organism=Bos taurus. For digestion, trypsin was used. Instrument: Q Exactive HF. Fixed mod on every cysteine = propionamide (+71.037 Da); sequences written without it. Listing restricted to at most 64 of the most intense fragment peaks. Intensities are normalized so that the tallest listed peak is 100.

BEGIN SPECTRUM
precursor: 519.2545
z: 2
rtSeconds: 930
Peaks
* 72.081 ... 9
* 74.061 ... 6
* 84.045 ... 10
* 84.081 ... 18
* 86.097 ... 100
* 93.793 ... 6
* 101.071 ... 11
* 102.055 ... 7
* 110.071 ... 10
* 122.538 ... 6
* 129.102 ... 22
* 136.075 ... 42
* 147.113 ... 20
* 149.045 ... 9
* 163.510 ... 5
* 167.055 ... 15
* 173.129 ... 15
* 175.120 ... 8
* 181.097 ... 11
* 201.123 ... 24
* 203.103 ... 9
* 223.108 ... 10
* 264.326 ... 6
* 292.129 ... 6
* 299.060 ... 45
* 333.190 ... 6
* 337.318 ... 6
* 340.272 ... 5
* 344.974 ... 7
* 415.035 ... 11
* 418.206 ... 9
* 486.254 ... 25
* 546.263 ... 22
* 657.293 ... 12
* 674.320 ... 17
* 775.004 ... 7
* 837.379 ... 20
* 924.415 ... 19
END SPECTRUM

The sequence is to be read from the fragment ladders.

Precursor at m/z 519.2545 and 2+, hence neutral mass 1036.494 Da.

y series, reading in from the C-terminus, initial value water plus a proton (19.018):
y1 175.120: +156.102 = R
y3 418.206: +243.086 = possibly D + Q, or E + N, or G + W
y4 546.263: +128.057 = Q
y5 674.320: +128.057 = Q
y6 837.379: +163.059 = Y
y7 924.415: +87.036 = S
Interval from the last y ion to the full peptide (MH+): 113.09 = L/I

Together the steps give LSYQQ[gap 243.086]R, with each open stretch written as its mass. I and L are not distinguished.

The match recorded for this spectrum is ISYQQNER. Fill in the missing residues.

NE weighs 243.086, for the gap of 243.086.
The peptide's calculated mass is 1036.494 Da.

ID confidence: high, 99%
What each peak is: {"y1": 175.120, "y3": 418.206, "y4": 546.263, "y5": 674.320, "y6": 837.379, "y7": 924.415, "b2": 201.123, "y5-NH3": 657.293, "a2": 173.129, "internal YQ": 292.129, "imm(E-H2O)": 84.045, "imm(L/I)": 86.097, "imm(Q)": 101.071, "imm(E)": 102.055, "imm(Y)": 136.075}